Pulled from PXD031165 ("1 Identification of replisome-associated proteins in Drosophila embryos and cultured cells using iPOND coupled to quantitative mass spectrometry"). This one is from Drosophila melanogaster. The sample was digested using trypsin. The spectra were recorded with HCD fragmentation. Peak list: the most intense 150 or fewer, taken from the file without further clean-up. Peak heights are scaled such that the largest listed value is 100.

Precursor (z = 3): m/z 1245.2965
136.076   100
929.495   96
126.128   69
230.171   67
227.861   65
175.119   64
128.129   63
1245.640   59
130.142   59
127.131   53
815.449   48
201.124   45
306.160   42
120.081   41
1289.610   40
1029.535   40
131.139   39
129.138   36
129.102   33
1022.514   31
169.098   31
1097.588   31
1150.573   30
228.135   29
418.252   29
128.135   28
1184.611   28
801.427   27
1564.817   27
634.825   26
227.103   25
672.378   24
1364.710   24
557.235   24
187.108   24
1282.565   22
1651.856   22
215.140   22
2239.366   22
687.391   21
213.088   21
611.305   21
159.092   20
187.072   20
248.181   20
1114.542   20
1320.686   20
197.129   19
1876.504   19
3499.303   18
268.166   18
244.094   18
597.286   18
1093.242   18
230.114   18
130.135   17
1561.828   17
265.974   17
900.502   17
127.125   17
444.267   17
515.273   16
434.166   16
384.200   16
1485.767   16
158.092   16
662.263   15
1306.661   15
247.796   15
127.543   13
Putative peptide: (tmt)-STPTAQNPASWDAANLDISSITLQEFEEILSR - fairly high, 90%
Elemental formula: C160[13C]4H258N41[15N]O57
Bond coverage: 12 of 31
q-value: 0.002
Measured neutral mass: 3732.868 Da
Residues the ladder does not order: S1-T2, P3-A5, P8-A9, W11-I18, S20-I21, T22-L23, E25-S31
Peak annotations: 120.08 imm F | 126.13 reporter ion | 127.13 reporter ion | 127.13 reporter ion | 128.13 reporter ion | 128.14 reporter ion | 129.14 reporter ion | 130.14 reporter ion | 130.14 reporter ion | 131.14 reporter ion | 158.09 y1-NH3 | 159.09 imm W | 175.12 y1 | 230.17 intact tag | 418.25 b2 | 557.24 internal PASWD | 687.39 b5 | 815.45 b6 | 929.50 b7 | 1022.51 y8 | 1097.59 b9 | 1150.57 y9 | 1184.61 b10 | 1364.71 y11 | 1564.82 y13 | 1651.86 y14